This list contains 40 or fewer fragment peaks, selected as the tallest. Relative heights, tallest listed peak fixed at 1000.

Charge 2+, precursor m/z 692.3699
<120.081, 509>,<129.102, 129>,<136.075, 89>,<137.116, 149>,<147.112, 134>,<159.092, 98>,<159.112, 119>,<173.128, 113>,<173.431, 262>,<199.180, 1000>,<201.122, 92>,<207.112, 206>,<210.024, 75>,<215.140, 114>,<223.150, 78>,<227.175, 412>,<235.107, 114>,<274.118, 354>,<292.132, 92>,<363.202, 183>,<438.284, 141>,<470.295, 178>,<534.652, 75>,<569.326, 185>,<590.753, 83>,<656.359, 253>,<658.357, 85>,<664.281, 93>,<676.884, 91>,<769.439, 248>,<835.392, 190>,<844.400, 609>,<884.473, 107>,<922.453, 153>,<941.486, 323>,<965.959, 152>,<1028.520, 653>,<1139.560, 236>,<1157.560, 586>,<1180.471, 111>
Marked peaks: [(438.28, "y4"), (569.33, "y5 +M"), (656.36, "y6 +S"), (769.44, "y7 +L"), (884.47, "y8 +D"), (941.49, "y9 +G"), (1028.52, "y10 +S"), (1157.56, "y11 +E"), (227.18, "b2 +LL"), (1139.56, "y11-H2O"), (199.18, "a2"), (173.13, "internal-LS-CO"), (201.12, "internal-LS")]
Possible sequences:
* LLESGDLSMSSIK[+4.0251] (high)
Chemical formula: C58H98[2H]4N14O22S | Monoisotopic mass: 1382.7265 Da | Matched intensity: 49% | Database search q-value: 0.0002 | Order taken from the database: S10-K13

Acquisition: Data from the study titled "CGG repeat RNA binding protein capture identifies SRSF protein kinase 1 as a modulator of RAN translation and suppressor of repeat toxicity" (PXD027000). The sample comes from Homo sapiens. Triplex SILAC HEK293T, PP7-tagged RNA baits captured with PCP-3xFLAG on M2 FLAG beads; on-bead DTT reduction and trypsin digestion; 50 cm PepMap C18 nano-LC, 180 min gradient; Orbitrap Fusion. Conditions of this sample: strain: HEK293T; material: cells; extract: FLAG pull-down of PP7-tagged RNA. The digestion used trypsin. The instrument was Orbitrap Fusion, and the fragmentation method was HCD.